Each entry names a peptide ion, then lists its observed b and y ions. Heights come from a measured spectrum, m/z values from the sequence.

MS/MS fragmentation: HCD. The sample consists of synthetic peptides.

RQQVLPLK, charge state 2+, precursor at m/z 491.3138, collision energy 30
147.113 340 y1 | 256.651 130 b4²⁺ | 260.197 60 y2 |
313.193 180 b5²⁺ | 357.250 450 y3 | 361.719 70 b6²⁺ |
413.226 70 b3 | 470.334 40 y4 | 512.294 320 b4 |
625.378 999 b5 | 722.431 20 b6 | 835.515 360 b7

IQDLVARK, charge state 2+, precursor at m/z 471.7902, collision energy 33
147.113 200 y1 | 242.150 170 b2 | 303.214 30 y2 |
357.177 130 b3 | 374.251 130 y3 | 415.248 90 y7²⁺ |
473.319 170 y4 | 586.404 270 y5 | 701.430 999 y6 |
829.489 290 y7

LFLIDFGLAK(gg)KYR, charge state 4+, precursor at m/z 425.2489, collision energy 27
175.119 50 y1 | 261.160 400 b2 | 298.184 30 y6³⁺ |
317.191 10 y7³⁺ | 338.182 80 y2 | 354.711 60 y4²⁺ |
366.214 70 y8³⁺ | 374.244 250 b3 | 390.230 350 y5²⁺ |
446.772 320 y6²⁺ | 466.277 80 y3 | 475.283 999 y7²⁺ |
487.328 50 b4 | 548.817 430 y8²⁺ | 602.355 140 b5 |
606.330 579 y9²⁺ | 662.872 340 y10²⁺ | 708.415 100 y4 |
719.414 40 y11²⁺ | 779.452 170 y5 | 806.445 10 b7 |
892.536 10 y6 | 949.558 40 y7

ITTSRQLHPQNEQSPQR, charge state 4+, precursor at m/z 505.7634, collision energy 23
175.119 40 y1 | 200.619 260 y3²⁺ | 215.139 80 b2 |
244.135 90 y4²⁺ | 303.178 40 y2 | 308.164 20 y5²⁺ |
400.230 999 y3 | 426.230 40 b11³⁺ | 469.244 230 b12³⁺ |
487.262 719 y4 | 511.930 120 b13³⁺ | 540.941 200 b14³⁺ |
542.263 60 y9²⁺ | 581.820 50 b10²⁺ | 602.638 190 y15³⁺ |
615.321 150 y5 | 636.321 270 y16³⁺ | 638.841 330 b11²⁺ |
703.363 579 b12²⁺ | 767.392 410 b13²⁺ | 800.462 10 b7 |
810.908 120 b14²⁺ | 937.521 70 b8